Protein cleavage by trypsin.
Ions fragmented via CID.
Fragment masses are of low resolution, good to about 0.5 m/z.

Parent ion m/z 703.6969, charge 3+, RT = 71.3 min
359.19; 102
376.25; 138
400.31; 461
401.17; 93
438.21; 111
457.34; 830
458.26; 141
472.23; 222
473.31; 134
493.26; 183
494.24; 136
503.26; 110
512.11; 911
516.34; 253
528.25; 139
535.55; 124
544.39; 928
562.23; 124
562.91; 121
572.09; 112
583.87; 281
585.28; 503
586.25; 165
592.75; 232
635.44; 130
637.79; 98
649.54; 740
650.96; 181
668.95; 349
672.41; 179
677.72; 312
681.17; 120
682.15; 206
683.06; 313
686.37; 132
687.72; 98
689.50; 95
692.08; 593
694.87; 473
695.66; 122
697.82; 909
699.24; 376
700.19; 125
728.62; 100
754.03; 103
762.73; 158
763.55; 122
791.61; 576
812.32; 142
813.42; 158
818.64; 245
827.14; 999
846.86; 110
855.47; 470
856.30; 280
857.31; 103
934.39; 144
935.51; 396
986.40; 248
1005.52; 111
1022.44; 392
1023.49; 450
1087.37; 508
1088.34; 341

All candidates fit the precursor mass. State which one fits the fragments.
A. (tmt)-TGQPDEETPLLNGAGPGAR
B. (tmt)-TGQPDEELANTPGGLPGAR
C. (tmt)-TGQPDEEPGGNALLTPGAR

Candidate A.

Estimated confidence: very strong, 99%
Peak labels:
ion	m/z
y4	400.31
y4 M+1	401.17
y5	457.34
y5 M+1	458.26
y11^2+	512.11
b3	516.34
y6	528.25
y12^2+	562.23
b9-H2O^2+	583.87
y7	585.28
y7 M+1	586.25
b9^2+	592.75
b10^2+	649.54
precursor-H2O^3+	697.82
y8	699.24
y8 M+1	700.19
b12-H2O^2+	754.03
b13^2+	791.61
y9	812.32
b14^2+	827.14
b15^2+	855.47
b7	986.40
y11	1022.44
b8	1087.37
b8 M+1	1088.34